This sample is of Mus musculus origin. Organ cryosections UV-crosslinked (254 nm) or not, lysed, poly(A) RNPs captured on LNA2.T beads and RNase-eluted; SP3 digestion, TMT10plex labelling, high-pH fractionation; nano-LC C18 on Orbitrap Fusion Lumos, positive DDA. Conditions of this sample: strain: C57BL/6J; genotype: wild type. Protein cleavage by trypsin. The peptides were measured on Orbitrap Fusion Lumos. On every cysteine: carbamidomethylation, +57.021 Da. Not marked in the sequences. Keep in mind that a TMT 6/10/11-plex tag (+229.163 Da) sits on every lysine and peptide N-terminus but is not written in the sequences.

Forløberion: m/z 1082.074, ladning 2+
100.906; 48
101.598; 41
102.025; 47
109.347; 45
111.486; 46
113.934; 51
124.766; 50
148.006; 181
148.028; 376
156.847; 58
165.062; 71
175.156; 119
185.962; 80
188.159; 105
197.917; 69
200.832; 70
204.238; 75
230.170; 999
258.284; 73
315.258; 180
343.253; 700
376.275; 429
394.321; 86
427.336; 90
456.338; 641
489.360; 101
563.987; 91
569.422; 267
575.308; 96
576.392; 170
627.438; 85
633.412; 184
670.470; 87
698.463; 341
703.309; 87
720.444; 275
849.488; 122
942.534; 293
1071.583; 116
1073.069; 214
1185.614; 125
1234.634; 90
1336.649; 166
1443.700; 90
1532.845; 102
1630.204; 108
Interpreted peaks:
* 230.170 = tag ion
* 343.253 = b1
* 456.338 = b2
* 376.275 = y1
* 698.463 = b4
* 942.534 = b6
* 720.444 = y5
* 569.422 = b3
* 1073.069 = precursor-H2O^2
* 633.412 = y4
* 315.258 = a1
* 576.392 = y3
* 1336.649 = y10
* 1185.614 = b8
* 849.488 = y6
* 1071.583 = b7
* 489.360 = y2
* 1443.700 = b10
* 670.470 = a4
Proposed sequence: LLLEEDENEESGSIK
Certainty: 0.99
Modifications: only the fixed ones
Formula: C87[13C]8H157N19[15N]2O35
Monoisotopic mass: 2162.1360 Da
Cleavages seen: 14 of 14
Protein match: DnaJ heat shock protein family (Hsp40) member C13 (Dnajc13, D4AFX7)
Organism: Mus musculus
Order not fixed by the main ion series: none